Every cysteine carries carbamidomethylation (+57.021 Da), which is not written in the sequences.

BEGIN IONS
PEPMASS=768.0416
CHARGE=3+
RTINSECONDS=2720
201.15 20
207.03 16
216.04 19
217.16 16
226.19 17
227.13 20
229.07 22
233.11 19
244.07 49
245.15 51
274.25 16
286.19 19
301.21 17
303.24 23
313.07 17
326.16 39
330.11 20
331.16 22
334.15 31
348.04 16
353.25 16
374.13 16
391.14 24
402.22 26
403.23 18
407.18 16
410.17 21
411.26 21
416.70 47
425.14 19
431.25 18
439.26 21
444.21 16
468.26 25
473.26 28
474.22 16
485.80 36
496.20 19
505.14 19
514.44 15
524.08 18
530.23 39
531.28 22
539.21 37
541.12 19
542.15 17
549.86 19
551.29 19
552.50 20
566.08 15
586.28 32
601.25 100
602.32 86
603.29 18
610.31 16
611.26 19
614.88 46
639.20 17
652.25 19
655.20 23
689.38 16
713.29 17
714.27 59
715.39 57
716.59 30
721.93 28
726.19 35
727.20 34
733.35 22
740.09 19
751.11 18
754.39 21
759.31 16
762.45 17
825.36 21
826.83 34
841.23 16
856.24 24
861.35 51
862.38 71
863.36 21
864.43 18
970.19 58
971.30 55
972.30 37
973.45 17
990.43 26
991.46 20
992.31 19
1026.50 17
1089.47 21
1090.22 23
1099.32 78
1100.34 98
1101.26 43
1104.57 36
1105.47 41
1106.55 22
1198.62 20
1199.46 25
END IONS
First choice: SFRGYDEDEVNEFLAQVRK
Probability correct: 99%
PTMs: none; Molecular formula: C101H152N28O34; Calculated mass: 2301.1026 Da; Matched intensity: 24%; Cleavages seen: 13 of 18; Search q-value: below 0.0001; From protein: Septum site-determining protein DivIVA (divIVA, P71021); Position in protein: 16-34; Protein's organism: Bacillus subtilis
Assigned peaks: {"207.03": "a2", "301.21": "y5^2+", "303.24": "y2", "391.14": "b3", "402.22": "y3", "485.80": "b8^2+", "530.23": "y4", "601.25": "y5", "611.26": "b5", "714.27": "y6", "726.19": "b6", "861.35": "y7", "970.19": "b8", "990.43": "y8", "991.46": "y8 isotope", "1099.32": "b9", "1104.57": "y9"}

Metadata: The sample is from Bacillus subtilis subsp. subtilis NCIB 3610 = ATCC 6051 = DSM 10. The sample: strain: NCIB 3610; material: pellicle biofilm cells; time: 28 h. Protein digestion was performed with trypsin. MS2 fragmentation method: HCD. Fragment m/z values are accurate only to about 0.5.